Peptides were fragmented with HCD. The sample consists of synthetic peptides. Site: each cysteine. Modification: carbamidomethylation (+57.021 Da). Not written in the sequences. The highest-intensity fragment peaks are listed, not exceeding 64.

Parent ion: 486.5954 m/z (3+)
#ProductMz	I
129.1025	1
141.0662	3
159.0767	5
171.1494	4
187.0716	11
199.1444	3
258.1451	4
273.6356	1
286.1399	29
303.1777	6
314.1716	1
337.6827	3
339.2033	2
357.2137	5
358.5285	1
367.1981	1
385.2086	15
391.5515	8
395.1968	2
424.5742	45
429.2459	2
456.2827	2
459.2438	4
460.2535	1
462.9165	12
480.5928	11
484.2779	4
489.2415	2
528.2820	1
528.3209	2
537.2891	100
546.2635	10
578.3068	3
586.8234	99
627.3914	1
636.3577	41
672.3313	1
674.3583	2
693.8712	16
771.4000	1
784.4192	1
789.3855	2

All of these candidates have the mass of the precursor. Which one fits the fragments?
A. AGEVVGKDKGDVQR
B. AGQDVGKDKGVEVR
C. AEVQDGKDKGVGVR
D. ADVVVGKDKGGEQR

D; ADVVVGKDKGGEQR.

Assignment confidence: 0.99
Fragment ions: 537.2891 (y10 2+), 586.8234 (y11 2+), 424.5742 (y12 3+), 636.3577 (y12 2+), 286.1399 (b3), 693.8712 (y13 2+), 385.2086 (b4), 462.9165 (y13 3+), 187.0716 (b2), 480.5928 (parent-H2O 3+), 546.2635 (y5), 391.5515 (y11 3+), 303.1777 (y2), 159.0767 (a2), 357.2137 (a4), 258.1451 (a3), 484.2779 (b5), 459.2438 (y8 2+), 171.1494 (internal-VV-CO), 578.3068 (b12 2+), 199.1444 (internal-VV), 337.6827 (y6 2+), 789.3855 (y7), 674.3583 (y6), 395.1968 (y7 2+), 429.2459 (internal-GKDK), 489.2415 (y4), 456.2827 (a5), 273.6356 (y5 2+), 314.1716 (internal-DVV), 784.4192 (b8), 528.2820 (y10-H2O 2+), 367.1981 (b4-H2O)